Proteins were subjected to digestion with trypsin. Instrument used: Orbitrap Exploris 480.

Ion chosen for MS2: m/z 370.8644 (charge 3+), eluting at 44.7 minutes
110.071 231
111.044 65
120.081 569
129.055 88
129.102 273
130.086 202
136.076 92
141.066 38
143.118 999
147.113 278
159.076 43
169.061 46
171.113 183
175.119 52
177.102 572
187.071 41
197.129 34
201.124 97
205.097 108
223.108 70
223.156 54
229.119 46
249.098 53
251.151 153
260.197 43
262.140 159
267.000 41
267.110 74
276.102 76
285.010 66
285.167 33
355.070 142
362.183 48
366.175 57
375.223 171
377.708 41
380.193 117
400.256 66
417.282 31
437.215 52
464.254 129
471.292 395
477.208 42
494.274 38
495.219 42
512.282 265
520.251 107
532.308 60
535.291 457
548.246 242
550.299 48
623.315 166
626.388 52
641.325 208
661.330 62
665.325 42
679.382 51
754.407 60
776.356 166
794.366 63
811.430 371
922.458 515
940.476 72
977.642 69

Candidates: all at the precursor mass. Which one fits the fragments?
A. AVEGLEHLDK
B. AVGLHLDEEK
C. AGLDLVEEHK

Best fit: A
Tally of matched b and y ions: 10 for A, 3 for B and 4 for C.

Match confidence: 0.99
Annotated peaks: imm. H 110.071, y(1)-18 129.102, y(1)-17 130.086, a(2) 143.118, y(1) 147.113, int(EG-28) 159.076, int(EG-18) 169.061, b(2) 171.113, int(EG) 187.071, int(VE-28) 201.124, int(HL-28) 223.156, int(VE) 229.119, int(EH-18) 249.098, int(HL) 251.151, y(2) 262.140, int(EH) 267.110, int(LEH-18) 362.183, int(HLD) 366.175, y(3) 375.223, y(6)^2 377.708, int(LEH) 380.193, int(GLEH) 437.215, y(4)-18 494.274, int(EHLD) 495.219, y(4) 512.282, y(5)-18 623.315, y(5) 641.325, y(6) 754.407, y(7) 811.430, y(8)-18 922.458, y(8) 940.476